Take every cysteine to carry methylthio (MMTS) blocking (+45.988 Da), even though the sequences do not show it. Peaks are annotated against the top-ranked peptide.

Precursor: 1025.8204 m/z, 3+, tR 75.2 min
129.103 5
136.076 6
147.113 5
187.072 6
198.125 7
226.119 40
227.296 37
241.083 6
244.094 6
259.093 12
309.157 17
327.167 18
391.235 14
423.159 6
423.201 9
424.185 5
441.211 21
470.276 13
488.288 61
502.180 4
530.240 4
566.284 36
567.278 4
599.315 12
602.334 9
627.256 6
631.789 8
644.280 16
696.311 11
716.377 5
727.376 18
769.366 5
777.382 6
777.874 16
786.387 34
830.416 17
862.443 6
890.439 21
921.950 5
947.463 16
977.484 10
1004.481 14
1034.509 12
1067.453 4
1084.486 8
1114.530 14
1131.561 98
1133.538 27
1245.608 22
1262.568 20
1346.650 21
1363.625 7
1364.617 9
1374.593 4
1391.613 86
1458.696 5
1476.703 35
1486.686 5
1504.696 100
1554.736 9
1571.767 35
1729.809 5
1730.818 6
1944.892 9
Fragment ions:
147.11	y1 +K
391.24	y3 +PF
488.29	y4 +P
602.33	y5 +N
716.38	y6 +N
830.42	y7 +N
977.48	y8 +F
1034.51	y9 +G
1131.56	y10 +P
566.28	y10++
1245.61	y11 +N
1346.65	y12 +T
1571.77	y14 +PQ
786.39	y14++
470.28	b4
599.32	b5 +E
727.38	b6 +Q
890.44	b7 +Y
947.46	b8 +G
1004.48	b9 +G
1262.57	b11 +EE
631.79	b11++
1391.61	b12 +E
696.31	b12++
1504.70	b13 +L
1729.81	b15 +PQ
1944.89	b17 +TN
129.10	y1-H2O
1114.53	y10-NH3
1554.74	y14-NH3
777.38	y14-H2O++
777.87	y14-NH3++
1374.59	b12-NH3
1486.69	b13-H2O
862.44	a7
1363.63	a12
1476.70	a13
187.07	int(GE)
198.13	int(PQ-CO)
226.12	int(PQ)
241.08	int(EE-H2O)
244.09	int(GGE)
259.09	int(EE)
309.16	int(NPP)
327.17	int(PQT)
423.20	int(NNPP)
441.21	int(PQTN)
530.24	int(PGFNN)
644.28	int(PGFNNN)
136.08	imm(Y)
1364.62	a12 isotope
1730.82	b15 isotope
Rank 1: RALEEQYGGEEELPQTNPGFNNNPPFK 99%
Matched intensity: 89%
Observed mass: 3074.439 Da

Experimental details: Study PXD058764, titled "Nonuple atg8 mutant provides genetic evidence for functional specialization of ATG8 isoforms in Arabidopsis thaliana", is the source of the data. Sampled organism(s): Arabidopsis thaliana. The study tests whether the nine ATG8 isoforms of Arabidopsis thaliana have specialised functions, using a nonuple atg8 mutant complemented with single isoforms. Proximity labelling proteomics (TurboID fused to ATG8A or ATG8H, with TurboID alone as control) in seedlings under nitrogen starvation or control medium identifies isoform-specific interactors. Protease: trypsin. The spectra come from Orbitrap Exploris 480, and fragmentation was by HCD.